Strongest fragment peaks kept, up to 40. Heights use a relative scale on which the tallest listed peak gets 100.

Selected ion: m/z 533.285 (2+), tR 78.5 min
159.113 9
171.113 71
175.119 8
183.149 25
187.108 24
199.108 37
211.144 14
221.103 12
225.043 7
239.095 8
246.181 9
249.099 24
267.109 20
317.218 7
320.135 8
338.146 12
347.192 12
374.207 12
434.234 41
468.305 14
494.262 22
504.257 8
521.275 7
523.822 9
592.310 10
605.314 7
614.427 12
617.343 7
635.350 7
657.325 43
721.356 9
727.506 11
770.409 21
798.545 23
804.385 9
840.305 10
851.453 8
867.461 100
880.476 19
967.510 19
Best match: PTPLYFAEK
ID confidence: very strong, 99%
Formula: C52H76N10O14 | Monoisotopic mass: 1064.5542 Da | Explained intensity: 58% | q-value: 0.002 | From protein: Tryptophan synthase beta chain 1 (trpB1, O66923) | Residues: 58-66 | Taxon: Aquifex aeolicus | Neutral mass: 1064.555 Da | Order not shown by the fragments: P1-T2, A7-K9
Fragment ions: y3 (347.192), y4 (494.262), y5 (657.325), y6 (770.409), y7 (867.461), y7++ (434.234), b2 (199.108), a2 (171.113), int(PL-CO) (183.149), int(PL) (211.144), int(PLY) (374.207), int(PLYF) (521.275), int(PLYFA) (592.310), int(PLYFAE) (721.356)

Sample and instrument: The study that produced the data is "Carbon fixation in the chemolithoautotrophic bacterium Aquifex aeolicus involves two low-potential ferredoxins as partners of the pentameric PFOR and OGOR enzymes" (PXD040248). Organism of origin: Aquifex aeolicus. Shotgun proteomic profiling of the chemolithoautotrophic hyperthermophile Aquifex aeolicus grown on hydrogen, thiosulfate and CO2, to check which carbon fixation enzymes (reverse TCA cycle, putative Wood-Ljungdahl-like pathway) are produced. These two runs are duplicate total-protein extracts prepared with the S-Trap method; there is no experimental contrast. Recorded for this sample: strain: VF5; material: cells; medium: SME mineral medium with thiosulfate under H2/CO2; time: late exponential phase; extract: total protein extract (5% SDS), S-Trap digestion. The digestion used trypsin. Peptides were fragmented with HCD and the spectra were recorded on Q Exactive.